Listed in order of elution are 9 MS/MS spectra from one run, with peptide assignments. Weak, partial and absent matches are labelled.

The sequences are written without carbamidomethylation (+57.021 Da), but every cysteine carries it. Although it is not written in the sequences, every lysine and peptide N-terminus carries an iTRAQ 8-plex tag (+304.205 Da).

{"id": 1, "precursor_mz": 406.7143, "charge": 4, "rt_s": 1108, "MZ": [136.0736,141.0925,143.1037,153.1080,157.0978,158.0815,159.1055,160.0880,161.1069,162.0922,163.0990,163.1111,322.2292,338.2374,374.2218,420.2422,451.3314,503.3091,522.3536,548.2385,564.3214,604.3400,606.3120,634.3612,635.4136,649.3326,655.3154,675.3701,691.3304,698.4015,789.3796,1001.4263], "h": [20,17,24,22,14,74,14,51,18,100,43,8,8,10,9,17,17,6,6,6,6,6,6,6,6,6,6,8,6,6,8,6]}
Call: none found
Observed mass: 1622.828 Da

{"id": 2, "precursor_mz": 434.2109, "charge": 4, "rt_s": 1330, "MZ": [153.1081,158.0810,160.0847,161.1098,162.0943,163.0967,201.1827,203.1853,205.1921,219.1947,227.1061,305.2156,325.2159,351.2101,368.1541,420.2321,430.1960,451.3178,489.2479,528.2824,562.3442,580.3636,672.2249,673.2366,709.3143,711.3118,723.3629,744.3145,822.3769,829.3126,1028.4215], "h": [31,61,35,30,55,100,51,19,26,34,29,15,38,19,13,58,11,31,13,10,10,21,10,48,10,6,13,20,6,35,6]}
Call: DGSGCYDHSK (0.25) / another sequence or form (0.75)
Observed mass: 1732.814 Da
Ions assigned: b1 420.2321, y1 451.3178

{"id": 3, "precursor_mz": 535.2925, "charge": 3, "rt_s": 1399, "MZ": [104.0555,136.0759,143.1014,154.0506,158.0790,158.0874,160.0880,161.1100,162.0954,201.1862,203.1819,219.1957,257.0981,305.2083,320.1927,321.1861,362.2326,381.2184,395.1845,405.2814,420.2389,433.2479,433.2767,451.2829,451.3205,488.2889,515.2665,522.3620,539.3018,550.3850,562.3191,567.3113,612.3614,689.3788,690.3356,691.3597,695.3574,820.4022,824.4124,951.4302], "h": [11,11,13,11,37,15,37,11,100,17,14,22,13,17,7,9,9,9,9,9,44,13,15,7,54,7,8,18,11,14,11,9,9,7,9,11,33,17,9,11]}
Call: DFQEETVK (0.90)
Chemical formula: C57[13C]14H114N16[15N]2O23 | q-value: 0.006 | Observed mass: 1602.856 Da | Residues whose order the peaks leave open: E5-T6
Ions assigned: b1 420.2389, y1 451.3205, y2 550.3850, b2 567.3113, b3 695.3574, b4 824.4124

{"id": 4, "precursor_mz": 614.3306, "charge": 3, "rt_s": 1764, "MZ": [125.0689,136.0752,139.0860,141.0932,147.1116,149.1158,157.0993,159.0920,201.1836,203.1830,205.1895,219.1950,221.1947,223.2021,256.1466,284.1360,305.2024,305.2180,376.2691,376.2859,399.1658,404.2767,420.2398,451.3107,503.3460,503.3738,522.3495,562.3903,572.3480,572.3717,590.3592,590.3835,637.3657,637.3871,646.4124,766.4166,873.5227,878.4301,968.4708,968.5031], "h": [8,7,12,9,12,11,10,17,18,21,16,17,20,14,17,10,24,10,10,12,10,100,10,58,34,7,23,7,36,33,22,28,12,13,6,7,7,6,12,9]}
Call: none found
Observed mass: 1839.970 Da

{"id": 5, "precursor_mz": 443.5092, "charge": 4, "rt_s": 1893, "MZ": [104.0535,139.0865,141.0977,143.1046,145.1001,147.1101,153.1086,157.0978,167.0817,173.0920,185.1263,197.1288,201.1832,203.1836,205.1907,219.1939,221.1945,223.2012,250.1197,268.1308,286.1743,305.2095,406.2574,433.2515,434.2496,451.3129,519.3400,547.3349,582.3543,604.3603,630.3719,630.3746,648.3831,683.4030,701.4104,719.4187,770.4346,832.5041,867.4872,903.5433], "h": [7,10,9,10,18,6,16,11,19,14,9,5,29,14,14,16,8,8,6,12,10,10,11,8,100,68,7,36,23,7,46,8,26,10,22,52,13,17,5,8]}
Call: unknown
Observed mass: 1770.008 Da

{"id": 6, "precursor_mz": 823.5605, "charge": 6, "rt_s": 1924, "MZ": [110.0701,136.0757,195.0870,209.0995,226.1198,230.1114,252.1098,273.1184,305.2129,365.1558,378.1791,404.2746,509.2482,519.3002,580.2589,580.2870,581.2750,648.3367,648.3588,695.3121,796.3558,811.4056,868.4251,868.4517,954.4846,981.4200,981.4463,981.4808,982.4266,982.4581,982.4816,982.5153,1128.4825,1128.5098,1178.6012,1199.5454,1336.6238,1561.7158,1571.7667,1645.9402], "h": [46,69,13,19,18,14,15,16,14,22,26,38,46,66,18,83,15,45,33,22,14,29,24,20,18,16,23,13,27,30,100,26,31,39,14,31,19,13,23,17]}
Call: no reliable match
Observed mass: 4935.319 Da

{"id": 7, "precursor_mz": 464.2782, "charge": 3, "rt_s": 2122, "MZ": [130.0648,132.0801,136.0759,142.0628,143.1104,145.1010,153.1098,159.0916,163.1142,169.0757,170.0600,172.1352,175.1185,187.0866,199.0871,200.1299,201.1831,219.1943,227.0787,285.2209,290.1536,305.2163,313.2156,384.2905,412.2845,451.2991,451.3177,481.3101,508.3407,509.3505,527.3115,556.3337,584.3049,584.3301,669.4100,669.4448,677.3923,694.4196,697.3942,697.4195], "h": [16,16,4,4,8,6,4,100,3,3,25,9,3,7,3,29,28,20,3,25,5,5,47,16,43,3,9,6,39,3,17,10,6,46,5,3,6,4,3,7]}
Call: not identified
Observed mass: 1389.813 Da

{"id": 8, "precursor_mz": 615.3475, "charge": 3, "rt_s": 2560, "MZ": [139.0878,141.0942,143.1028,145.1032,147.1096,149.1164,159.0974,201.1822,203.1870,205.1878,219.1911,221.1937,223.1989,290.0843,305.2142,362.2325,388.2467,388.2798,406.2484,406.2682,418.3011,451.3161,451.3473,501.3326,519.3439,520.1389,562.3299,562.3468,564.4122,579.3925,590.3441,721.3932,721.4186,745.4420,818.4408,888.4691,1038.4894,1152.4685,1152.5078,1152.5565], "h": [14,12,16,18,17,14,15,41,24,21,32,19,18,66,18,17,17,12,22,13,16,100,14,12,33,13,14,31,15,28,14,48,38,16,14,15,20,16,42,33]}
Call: not identified
Observed mass: 1843.021 Da

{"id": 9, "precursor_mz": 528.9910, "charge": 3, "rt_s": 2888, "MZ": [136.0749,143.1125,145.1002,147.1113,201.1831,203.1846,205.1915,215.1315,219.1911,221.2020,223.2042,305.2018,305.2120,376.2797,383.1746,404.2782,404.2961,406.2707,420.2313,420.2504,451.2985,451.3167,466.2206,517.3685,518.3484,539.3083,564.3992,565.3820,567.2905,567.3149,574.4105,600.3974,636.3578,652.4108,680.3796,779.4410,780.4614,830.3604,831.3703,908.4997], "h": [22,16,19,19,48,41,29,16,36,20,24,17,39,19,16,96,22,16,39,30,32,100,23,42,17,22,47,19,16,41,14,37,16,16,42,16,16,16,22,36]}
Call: DFLVEILK (0.80) / another sequence or form (0.20)
Observed mass: 1583.951 Da
Ions assigned: intact tag 305.2120, b1 420.2313, y1 451.3167, a2 539.3083, y2 564.3992, b2 567.3149, b3 680.3796, b5 908.4997

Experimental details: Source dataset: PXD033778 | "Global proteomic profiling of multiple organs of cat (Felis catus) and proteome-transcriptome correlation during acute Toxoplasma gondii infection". Sample from Felis catus. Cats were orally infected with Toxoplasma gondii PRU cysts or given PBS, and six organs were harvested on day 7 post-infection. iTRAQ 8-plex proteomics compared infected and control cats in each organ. The sample: time: 7 days post-infection. Proteins were digested with trypsin. Acquired on TripleTOF 5600.